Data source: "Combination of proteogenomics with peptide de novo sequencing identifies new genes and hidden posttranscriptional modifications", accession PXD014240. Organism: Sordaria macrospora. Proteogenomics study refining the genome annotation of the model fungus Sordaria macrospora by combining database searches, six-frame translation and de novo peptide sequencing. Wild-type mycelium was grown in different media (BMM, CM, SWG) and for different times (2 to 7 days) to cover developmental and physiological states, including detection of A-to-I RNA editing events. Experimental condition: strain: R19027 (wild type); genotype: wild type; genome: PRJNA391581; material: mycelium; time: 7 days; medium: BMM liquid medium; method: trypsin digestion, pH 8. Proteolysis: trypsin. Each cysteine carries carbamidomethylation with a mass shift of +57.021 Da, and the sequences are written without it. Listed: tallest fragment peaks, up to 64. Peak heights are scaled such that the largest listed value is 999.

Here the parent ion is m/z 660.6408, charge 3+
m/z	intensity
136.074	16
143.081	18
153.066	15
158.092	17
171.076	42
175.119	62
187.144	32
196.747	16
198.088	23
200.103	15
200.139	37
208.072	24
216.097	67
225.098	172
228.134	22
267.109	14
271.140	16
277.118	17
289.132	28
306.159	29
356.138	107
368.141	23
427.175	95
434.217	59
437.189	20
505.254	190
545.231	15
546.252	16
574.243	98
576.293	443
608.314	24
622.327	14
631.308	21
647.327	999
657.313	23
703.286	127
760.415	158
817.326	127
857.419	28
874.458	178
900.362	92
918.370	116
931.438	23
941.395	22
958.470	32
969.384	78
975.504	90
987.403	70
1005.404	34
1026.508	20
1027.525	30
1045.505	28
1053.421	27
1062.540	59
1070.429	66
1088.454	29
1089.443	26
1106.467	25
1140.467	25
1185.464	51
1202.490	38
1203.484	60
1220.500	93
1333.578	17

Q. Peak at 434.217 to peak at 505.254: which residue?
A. The distance between the peaks is 71.037, which fits the residue mass of alanine (A), 71.037.

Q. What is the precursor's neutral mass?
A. 1978.901 Da; that is (m/z − 1.00728) times 3.

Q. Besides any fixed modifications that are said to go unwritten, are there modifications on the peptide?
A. No, none to report.

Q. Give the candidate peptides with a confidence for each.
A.
#1 SHMAFENTSTNIAAAQMR (0.99)

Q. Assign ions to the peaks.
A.
175.119 y1
306.159 y2
434.217 y3
505.254 y4
576.293 y5
647.327 y6
760.415 y7
874.458 y8
975.504 y9
1062.540 y10
225.098 b2
356.138 b3
427.175 b4
574.243 b5
703.286 b6
817.326 b7
918.370 b8
1005.404 b9
1106.467 b10
1220.500 b11
1333.578 b12
158.092 y1-NH3
289.132 y2-NH3
958.470 y9-NH3
1045.505 y10-NH3
900.362 b8-H2O
987.403 b9-H2O
1088.454 b10-H2O
1202.490 b11-H2O
1203.484 b11-NH3
546.252 a5
143.081 int. AA
198.088 int. NT-H2O
200.103 int. AQ
200.139 int. NI-CO
216.097 int. NT
228.134 int. NI
271.140 int. AAQ
277.118 int. FE

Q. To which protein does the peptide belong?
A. UTP--glucose-1-phosphate uridylyltransferase (SMACR_04810, A0A8S8ZWD4), residues 33 to 50.

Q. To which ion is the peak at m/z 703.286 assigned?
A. The signal at m/z 703.286 is annotated b6: the first 6 residues (SHMAFE), charge 1+.